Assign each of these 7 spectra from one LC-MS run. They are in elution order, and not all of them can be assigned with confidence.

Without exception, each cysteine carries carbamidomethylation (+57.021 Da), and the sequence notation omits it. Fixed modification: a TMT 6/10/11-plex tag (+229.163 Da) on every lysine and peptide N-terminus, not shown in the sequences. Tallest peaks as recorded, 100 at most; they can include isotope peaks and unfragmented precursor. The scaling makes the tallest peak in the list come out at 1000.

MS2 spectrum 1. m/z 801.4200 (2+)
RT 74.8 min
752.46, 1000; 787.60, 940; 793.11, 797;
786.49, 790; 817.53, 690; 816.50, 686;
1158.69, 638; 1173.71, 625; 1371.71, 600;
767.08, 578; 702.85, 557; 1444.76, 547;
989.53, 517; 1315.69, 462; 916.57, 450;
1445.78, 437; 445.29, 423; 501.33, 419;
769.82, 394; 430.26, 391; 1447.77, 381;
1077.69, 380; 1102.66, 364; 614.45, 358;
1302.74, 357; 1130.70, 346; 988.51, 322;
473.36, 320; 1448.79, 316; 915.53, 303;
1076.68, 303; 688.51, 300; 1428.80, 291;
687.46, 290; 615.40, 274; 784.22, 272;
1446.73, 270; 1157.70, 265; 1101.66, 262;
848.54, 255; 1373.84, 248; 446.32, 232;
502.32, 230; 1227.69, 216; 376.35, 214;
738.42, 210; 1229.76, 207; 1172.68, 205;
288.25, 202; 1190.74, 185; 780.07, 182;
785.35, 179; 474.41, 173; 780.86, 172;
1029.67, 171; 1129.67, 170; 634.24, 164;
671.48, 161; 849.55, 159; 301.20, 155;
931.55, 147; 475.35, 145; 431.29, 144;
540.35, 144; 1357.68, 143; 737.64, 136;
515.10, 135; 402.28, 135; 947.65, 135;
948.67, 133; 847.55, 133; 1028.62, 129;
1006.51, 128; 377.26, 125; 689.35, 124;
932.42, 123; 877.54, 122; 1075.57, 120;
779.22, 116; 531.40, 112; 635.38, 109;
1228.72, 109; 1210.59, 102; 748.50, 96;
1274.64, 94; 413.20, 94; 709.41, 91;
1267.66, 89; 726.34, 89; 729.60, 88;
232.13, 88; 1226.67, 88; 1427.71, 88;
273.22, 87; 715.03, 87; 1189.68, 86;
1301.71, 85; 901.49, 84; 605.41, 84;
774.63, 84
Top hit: AEALGDELEAQAR [99%]
Fragment annotation:
273.22,a1
301.20,b1
402.28,a2
430.26,b2
431.29,b2 13C
445.29,y4
473.36,a3
501.33,b3
614.45,b4
671.48,b5
687.46,y6
786.49,b6
816.50,y7
915.53,b7
931.55,y8
988.51,y9
1028.62,b8
1101.66,y10
1129.67,a9
1157.70,b9
1172.68,y11
1210.59,b10-H2O
1301.71,y12
1427.71,b12

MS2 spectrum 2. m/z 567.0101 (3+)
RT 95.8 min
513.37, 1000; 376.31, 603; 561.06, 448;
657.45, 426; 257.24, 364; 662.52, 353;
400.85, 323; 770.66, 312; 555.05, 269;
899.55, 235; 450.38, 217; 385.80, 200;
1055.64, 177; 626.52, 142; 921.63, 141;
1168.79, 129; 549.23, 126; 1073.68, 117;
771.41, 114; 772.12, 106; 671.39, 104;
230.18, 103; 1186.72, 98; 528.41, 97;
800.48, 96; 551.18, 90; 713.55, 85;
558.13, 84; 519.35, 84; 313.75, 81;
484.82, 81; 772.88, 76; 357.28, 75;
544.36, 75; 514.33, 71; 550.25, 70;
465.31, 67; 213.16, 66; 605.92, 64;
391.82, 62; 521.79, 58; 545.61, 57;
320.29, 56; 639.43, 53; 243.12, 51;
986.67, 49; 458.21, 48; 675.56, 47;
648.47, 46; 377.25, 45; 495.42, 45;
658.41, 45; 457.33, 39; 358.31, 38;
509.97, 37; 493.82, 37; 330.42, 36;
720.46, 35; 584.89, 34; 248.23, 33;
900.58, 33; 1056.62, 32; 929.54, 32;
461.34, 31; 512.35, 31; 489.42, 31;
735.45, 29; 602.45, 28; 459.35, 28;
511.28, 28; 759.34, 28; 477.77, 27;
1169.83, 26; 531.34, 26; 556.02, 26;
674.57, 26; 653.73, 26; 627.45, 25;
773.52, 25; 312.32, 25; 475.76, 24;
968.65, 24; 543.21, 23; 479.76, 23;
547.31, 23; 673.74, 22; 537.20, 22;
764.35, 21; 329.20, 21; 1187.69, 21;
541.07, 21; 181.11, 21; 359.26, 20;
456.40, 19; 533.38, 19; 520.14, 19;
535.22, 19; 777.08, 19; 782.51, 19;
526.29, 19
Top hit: QVSILESSLHK [99%]
Fragment annotation:
257.24,y2^2+
313.75,y3^2+
376.31,y1
377.25,y1 13C
385.80,b5^2+
400.85,y5^2+
450.38,b6^2+
457.33,b2
465.31,y6^2+
484.82,b7-H2O^2+
493.82,b7^2+
513.37,y2
514.33,y2 13C
528.41,b8-H2O^2+
544.36,b3
561.06,parent-H2O^3+
626.52,y3
627.45,y3 13C
639.43,b4-H2O
657.45,b4
658.41,b4 13C
662.52,b10^2+
671.39,y10^2+
713.55,y4
770.66,b5
800.48,y5
899.55,b6
900.58,b6 13C
929.54,y6
986.67,b7
1055.64,b8-H2O
1073.68,b8
1168.79,b9-H2O
1169.83,b9-H2O 13C
1186.72,b9
1187.69,b9 13C

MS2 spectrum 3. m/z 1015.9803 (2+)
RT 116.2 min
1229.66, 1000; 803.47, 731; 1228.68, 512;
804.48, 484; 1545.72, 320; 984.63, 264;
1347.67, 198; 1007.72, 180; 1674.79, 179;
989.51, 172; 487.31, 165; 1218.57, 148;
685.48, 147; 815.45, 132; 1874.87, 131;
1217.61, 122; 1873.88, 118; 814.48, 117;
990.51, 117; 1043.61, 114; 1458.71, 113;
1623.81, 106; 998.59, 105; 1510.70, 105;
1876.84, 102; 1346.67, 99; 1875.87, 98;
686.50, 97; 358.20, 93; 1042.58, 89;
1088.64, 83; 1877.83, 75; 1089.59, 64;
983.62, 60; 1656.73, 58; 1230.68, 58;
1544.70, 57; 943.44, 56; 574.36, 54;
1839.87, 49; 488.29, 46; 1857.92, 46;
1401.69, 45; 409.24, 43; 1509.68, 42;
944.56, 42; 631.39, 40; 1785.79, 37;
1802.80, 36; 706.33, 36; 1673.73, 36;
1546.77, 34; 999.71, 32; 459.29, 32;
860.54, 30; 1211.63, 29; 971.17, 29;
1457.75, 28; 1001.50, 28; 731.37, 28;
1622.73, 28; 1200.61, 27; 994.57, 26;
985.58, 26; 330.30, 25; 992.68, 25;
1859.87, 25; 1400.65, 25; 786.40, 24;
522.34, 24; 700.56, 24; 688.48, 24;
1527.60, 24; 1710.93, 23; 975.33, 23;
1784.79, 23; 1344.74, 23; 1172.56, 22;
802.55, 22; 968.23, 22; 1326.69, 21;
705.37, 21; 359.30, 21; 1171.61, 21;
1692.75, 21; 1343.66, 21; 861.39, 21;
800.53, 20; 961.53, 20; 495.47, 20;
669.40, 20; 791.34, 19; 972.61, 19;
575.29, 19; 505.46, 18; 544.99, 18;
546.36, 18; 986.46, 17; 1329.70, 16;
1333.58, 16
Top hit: QESGGDGEVEEYLSFR [99%]
Fragment annotation:
330.30,a1
358.20,b1
359.30,b1 13C
409.24,y3
459.29,a2
487.31,b2
488.29,b2 13C
522.34,y4
546.36,a3
574.36,b3
575.29,b3 13C
631.39,b4
685.48,y5
688.48,b5
786.40,b6-NH3
803.47,b6
804.48,b6 13C
814.48,y6
860.54,b7
861.39,b7 13C
943.44,y7
944.56,y7 13C
961.53,a8
989.51,b8
990.51,b8 13C
1042.58,y8
1088.64,b9
1089.59,b9 13C
1171.61,y9
1200.61,b10-NH3
1211.63,y10-NH3
1217.61,b10
1228.68,y10
1326.69,y11-NH3
1329.70,b11-NH3
1343.66,y11
1346.67,b11
1400.65,y12
1457.75,y13
1509.68,b12
1544.70,y14
1622.73,b13
1656.73,y15-NH3
1673.73,y15
1692.75,b14-NH3
1839.87,b15-NH3

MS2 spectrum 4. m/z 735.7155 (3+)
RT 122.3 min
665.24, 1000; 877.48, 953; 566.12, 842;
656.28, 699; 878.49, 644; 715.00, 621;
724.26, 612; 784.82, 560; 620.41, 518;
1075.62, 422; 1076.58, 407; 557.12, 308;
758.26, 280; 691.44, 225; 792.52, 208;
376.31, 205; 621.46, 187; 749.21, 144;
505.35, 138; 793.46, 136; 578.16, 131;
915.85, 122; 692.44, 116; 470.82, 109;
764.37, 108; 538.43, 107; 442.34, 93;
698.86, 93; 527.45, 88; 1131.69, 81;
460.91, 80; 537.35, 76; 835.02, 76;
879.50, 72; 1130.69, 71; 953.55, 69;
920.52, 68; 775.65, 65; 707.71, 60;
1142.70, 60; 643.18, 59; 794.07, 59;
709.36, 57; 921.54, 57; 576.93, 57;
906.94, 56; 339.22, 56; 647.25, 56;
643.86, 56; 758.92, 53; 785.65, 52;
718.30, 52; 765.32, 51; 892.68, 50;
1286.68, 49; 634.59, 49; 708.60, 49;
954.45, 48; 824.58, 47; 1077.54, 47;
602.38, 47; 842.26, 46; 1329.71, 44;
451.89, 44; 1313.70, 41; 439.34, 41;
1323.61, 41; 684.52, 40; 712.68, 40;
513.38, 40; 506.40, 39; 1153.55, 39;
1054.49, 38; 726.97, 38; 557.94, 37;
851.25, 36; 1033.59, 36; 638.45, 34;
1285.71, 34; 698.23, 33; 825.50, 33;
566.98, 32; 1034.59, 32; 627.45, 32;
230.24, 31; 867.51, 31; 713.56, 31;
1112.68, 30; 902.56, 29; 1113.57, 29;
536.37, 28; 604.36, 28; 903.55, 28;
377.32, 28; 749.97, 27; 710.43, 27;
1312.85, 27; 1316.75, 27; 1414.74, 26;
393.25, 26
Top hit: CVCDIPTPLQTADEK [99%]
Fragment annotation:
376.31,y1
377.32,y1 13C
460.91,y6^2+
505.35,y2
506.40,y2 13C
538.43,b7^2+
566.12,y8^2+
602.38,y3-H2O
620.41,y3
621.46,y3 13C
665.24,y10^2+
691.44,y4
692.44,y4 13C
749.21,b11-H2O^2+
758.26,b11^2+
764.37,b4
765.32,b4 13C
792.52,y5
877.48,b5
878.49,b5 13C
902.56,y6-H2O
915.85,b14^2+
920.52,y6
1033.59,y7
1075.62,b7
1112.68,y8-H2O
1130.69,y8
1285.71,b9

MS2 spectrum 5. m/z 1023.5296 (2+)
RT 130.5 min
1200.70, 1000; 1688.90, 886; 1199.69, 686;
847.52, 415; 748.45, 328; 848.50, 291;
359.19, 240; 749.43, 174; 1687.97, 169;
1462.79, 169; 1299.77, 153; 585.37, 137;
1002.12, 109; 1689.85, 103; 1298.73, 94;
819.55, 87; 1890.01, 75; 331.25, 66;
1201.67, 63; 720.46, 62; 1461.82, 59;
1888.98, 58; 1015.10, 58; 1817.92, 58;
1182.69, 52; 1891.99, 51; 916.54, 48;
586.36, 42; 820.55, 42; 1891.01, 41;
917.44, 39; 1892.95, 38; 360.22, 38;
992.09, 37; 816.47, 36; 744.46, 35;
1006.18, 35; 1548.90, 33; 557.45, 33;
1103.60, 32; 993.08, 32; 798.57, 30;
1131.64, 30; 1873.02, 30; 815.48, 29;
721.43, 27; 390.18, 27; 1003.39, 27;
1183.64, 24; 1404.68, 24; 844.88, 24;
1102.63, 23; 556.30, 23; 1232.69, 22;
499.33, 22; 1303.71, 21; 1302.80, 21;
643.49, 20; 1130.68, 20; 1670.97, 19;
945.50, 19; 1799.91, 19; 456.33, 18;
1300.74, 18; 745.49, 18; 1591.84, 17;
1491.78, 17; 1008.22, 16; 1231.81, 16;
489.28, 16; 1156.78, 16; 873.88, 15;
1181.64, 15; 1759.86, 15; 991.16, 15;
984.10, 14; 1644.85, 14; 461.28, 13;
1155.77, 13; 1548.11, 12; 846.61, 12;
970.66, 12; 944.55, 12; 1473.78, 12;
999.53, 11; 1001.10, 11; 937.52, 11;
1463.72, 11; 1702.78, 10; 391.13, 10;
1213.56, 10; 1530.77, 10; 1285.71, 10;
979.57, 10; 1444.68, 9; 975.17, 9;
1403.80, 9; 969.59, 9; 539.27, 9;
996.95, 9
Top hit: EPEYVPWTATSGPGGIR [99%]
Fragment annotation:
331.25,a1
359.19,b1
360.22,b1 13C
499.33,y5
556.30,y6
557.45,a3
585.37,b3
586.36,b3 13C
643.49,y7
720.46,a4
744.46,y8
745.49,y8 13C
748.45,b4
749.43,b4 13C
798.57,y9-NH3
815.48,y9
819.55,a5
847.52,b5
848.50,b5 13C
1130.68,b7
1182.69,y12-NH3
1183.64,y12-NH3 13C
1199.69,y12
1298.73,y13
1302.80,b9
1403.80,b10
1461.82,y14
1462.79,a11
1644.85,b13
1687.97,y16

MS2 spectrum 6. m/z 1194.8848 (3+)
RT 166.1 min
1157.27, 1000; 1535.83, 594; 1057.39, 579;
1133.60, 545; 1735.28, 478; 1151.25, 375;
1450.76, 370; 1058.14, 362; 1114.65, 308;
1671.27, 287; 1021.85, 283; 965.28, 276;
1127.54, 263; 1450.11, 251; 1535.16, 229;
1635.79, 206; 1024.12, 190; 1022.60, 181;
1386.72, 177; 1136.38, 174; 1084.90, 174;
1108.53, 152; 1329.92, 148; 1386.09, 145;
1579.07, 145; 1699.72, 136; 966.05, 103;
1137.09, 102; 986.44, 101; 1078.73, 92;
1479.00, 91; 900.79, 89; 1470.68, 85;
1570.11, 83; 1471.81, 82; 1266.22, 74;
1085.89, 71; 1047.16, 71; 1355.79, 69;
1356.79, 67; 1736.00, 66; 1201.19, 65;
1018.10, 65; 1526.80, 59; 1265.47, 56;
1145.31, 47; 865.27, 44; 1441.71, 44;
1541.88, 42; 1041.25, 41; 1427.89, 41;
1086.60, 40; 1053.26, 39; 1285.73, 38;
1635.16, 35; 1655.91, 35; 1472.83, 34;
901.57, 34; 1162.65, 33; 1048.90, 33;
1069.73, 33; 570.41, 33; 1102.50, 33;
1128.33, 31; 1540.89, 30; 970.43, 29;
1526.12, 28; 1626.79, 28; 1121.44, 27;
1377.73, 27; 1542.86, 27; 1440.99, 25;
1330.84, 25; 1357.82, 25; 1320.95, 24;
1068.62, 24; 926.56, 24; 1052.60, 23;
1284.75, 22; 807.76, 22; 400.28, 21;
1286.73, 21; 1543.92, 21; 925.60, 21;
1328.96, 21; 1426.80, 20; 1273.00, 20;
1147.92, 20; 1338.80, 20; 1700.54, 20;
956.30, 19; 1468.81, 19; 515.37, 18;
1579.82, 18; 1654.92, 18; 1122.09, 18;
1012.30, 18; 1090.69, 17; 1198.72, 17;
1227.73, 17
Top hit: DSGCFEGSESGRDDAELAGTEEQLQGLSLAGAP [99%]
Fragment annotation:
515.37,y6
900.79,b15^2+
926.56,y10
965.28,b16^2+
1021.85,b17^2+
1057.39,b18^2+
1136.38,b20^2+
1328.96,b23^2+
1329.92,y27^2+
1386.09,b24^2+
1450.11,b25^2+
1470.68,y15
1471.81,y15 13C
1535.16,b27^2+
1541.88,y16
1542.86,y16 13C
1654.92,y17

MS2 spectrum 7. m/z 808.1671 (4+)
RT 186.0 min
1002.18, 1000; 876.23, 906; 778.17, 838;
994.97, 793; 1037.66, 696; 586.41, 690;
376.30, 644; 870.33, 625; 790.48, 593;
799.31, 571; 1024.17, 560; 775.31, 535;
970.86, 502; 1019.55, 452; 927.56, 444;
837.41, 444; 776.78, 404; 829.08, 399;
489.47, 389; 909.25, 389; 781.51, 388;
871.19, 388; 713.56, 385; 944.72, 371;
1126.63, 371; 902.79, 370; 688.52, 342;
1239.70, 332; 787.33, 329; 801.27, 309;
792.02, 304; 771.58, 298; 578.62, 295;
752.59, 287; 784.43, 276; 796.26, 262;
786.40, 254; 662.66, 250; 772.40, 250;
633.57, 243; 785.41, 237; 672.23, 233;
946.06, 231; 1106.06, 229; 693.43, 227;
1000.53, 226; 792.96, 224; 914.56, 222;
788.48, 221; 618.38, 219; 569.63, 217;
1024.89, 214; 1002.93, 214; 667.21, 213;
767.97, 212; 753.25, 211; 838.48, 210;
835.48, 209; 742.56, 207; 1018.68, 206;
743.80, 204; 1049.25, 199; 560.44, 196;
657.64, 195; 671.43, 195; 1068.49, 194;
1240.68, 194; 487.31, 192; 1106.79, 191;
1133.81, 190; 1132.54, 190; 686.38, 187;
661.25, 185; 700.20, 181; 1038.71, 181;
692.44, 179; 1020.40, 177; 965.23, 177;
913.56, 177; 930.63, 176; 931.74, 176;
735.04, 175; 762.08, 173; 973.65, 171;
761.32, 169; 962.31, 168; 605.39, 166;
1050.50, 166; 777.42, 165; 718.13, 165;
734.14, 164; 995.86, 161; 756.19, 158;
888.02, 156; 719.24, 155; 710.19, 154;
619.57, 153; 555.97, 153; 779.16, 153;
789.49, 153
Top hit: no reliable match

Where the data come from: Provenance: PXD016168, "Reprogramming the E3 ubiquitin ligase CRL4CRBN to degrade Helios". The material is from Homo sapiens. Sample conditions: run type: fraction series; strain: Jurkat; material: cells; health: T-cell acute lymphoblastic leukemia cell line; time: 4 hours; tmt channels: vehicle (DMSO) x3, ALV1 1 µM, ALV2 1 µM; fraction: 14. Digestion of the proteins employed trypsin. Data were collected with CID fragmentation on Orbitrap Fusion Lumos. Fragment masses are of low resolution, good to about 0.5 m/z.